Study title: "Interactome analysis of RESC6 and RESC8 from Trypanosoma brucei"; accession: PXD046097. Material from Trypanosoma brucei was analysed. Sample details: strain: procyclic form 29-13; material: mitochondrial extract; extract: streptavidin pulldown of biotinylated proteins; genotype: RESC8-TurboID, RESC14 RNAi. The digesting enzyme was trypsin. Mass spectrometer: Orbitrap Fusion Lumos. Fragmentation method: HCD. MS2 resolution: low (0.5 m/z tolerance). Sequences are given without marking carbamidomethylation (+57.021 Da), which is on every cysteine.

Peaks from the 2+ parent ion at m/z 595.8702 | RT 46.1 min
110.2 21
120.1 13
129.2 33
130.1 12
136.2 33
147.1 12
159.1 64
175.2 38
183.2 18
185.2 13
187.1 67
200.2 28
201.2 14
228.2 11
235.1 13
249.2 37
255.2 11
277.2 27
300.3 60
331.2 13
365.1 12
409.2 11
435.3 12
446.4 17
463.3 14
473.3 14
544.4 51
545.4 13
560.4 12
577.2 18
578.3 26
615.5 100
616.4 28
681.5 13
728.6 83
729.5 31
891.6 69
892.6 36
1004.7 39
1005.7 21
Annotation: [(175.2, "y1"), (544.4, "y5"), (615.5, "y6"), (728.6, "y7"), (365.1, "y7++"), (891.6, "y8"), (446.4, "y8++"), (1004.7, "y9"), (187.1, "b2"), (300.3, "b3"), (463.3, "b4"), (159.1, "a2"), (435.3, "a4"), (136.2, "Imm-Y"), (545.4, "y5 isotope"), (616.4, "y6 isotope"), (729.5, "y7 isotope"), (892.6, "y8 isotope"), (1005.7, "y9 isotope")]
Plausible peptides:
1. SVLYIAGALKR (0.99)
Mods: none
Calculated monoisotopic mass: 1189.7183 Da
Precursor mass error: +6.3 ppm
Bonds covered: 6 of 10
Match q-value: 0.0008
Source protein: Dynein heavy chain, putative (Tb11.02.0760, Q386I6)
Species: Trypanosoma brucei
Precursor neutral mass: 1189.726 Da
Stretches of unproven order: S1-V2, G7-K10